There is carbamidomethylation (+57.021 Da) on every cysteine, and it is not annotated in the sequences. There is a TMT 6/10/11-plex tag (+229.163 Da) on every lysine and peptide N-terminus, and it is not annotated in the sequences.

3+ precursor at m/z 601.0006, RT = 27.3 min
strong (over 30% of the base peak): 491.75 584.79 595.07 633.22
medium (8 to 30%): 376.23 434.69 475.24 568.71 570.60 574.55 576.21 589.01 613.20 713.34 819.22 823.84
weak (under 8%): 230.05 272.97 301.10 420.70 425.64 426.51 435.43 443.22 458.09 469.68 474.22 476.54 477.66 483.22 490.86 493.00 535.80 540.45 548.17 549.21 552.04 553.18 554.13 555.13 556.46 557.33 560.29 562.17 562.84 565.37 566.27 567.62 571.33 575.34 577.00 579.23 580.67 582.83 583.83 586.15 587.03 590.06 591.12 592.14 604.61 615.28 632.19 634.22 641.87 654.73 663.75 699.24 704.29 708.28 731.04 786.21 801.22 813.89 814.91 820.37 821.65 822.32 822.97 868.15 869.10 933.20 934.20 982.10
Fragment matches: 376.23 = y1 +K, 475.24 = y2 +V, 576.21 = y3 +T, 633.22 = y4 +G, 819.22 = y5 +W, 535.80 = y7^2+ +HN, 579.23 = y8^2+ +S, 868.15 = b7, 491.75 = b8^2+ +N, 584.79 = b9^2+ +W, 613.20 = b10^2+ +G, 663.75 = b11^2+ +T, 713.34 = b12^2+ +V, 434.69 = b7^2+ or y10^3+, 570.60 = y8-NH3^2+ or y8-H2O^2+, 595.07 = prec-H2O^3+, 634.22 = y4 13C, 820.37 = y5 13C, 869.10 = b7 13C
Leading candidate: RGGSGSHNWGTVK
Probability: 0.99
Mods: only the fixed ones
Elemental formula: C72[13C]8H127N23[15N]2O22
Cleavages seen: 8 of 12
Protein's organism: Mus musculus

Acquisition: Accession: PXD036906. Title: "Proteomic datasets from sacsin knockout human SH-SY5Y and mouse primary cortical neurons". The biological source of the sample is Mus musculus. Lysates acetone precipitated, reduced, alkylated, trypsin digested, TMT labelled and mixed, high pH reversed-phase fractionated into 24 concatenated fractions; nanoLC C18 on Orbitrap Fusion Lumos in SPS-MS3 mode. The enzyme used for digestion was trypsin. The spectra were recorded with CID fragmentation. The fragment scans are low resolution (about ±0.5 m/z).